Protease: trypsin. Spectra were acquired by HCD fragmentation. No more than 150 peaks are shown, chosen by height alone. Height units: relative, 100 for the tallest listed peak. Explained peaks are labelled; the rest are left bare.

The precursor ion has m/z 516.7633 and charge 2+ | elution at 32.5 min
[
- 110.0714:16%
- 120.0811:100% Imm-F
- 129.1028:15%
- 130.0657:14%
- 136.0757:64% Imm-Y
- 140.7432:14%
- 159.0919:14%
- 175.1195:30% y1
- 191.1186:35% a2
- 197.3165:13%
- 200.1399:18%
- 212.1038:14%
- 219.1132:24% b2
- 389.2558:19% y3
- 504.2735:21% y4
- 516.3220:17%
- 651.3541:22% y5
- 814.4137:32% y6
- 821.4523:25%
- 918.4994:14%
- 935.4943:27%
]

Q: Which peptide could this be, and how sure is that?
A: FAYFDLTR
How sure: 99%

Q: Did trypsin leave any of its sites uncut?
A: None were missed.